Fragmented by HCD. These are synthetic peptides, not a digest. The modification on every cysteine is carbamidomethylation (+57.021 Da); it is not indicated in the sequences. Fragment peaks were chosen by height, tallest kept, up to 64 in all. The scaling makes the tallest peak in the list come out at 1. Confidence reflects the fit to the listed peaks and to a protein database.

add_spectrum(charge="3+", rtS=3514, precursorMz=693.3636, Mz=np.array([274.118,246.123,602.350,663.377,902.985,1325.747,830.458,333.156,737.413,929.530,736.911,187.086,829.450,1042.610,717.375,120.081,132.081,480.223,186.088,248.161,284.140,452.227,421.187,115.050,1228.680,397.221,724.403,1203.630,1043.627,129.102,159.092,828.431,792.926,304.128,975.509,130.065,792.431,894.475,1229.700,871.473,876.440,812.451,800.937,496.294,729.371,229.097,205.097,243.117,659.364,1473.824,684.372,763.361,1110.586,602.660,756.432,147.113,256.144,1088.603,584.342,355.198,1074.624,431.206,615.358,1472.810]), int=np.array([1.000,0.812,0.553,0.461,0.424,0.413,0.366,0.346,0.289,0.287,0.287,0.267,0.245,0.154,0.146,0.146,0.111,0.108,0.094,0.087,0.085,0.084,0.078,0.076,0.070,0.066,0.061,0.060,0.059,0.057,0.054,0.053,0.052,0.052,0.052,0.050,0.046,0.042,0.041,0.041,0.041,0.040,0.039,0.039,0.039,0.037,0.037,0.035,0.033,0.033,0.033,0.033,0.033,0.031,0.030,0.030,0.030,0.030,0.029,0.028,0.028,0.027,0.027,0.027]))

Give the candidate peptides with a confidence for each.
SWFGQFPWLVIDPKETK
Confidence: 0.99

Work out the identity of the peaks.
120.081 is immonium F | 129.102 is y1-H2O | 147.113 is y1 | 159.092 is immonium W | 186.088 is int GQ | 205.097 is int FG | 246.123 is a2 | 248.161 is y2 | 256.144 is int PW-CO | 274.118 is b2 | 284.140 is int PW | 333.156 is int FGQ | 355.198 is int PKE | 397.221 is int PWL | 421.187 is b3 | 431.206 is int FPW | 480.223 is int FGQF | 496.294 is int PWLV | 584.342 is y5-H2O | 602.350 is y5 | 663.377 is y11²⁺ | 717.375 is y6 | 724.403 is int PWLVID | 736.911 is y12²⁺ | 737.413 is y12²⁺ 13C | 792.431 is y13-NH3²⁺ | 792.926 is y13-NH3²⁺ 13C | 800.937 is y13²⁺ | 812.451 is y7-H2O | 829.450 is y14²⁺ | 830.458 is y7 | 894.475 is y15-NH3²⁺ | 902.985 is y15²⁺ | 929.530 is y8 | 1042.610 is y9 | 1228.680 is y10 | 1325.747 is y11 | 1472.810 is y12 | 1473.824 is y12 13C